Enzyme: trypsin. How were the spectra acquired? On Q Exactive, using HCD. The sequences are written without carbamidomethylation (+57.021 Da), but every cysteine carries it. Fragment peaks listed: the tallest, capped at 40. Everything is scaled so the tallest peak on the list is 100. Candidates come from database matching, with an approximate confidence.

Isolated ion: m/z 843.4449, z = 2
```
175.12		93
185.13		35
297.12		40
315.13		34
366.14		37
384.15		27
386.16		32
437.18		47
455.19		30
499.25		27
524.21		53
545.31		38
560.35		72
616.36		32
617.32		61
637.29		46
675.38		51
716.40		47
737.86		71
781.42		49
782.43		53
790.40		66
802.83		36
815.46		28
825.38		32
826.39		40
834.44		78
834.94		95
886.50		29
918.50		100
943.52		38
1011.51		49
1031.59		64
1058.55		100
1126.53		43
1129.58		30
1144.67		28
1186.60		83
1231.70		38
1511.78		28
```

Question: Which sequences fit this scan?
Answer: {"[-17.0265]-QGQSASLIKDDGSIKR": "99%"}

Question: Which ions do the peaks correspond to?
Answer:
ion	m/z
y(1)	175.12
b(3)	297.12
b(4)-H2O	366.14
b(4)	384.15
b(5)-H2O	437.18
b(5)	455.19
b(6)-H2O	524.21
y(5)	560.35
y(11)²⁺	616.36
b(7)-H2O	637.29
y(6)	675.38
y(7)	790.40
precursor-H2O²⁺	834.44
precursor-NH3²⁺	834.94
y(8)	918.50
b(10)	1011.51
y(9)	1031.59
b(11)	1126.53
y(10)	1144.67
y(11)	1231.70
b(15)	1511.78

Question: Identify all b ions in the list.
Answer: b3, b4, b5, b10, b11 and b15.

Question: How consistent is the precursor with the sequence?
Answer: Against the calculated m/z of 843.4445, the error is +0.5 ppm.

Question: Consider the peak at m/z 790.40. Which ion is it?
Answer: The identity of the m/z 790.40 peak is y(7): the last 7 residues (DDGSIKR), charge 1+.

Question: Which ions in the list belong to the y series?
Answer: y1, y5, y6, y7, y8, y9, y10 and y11.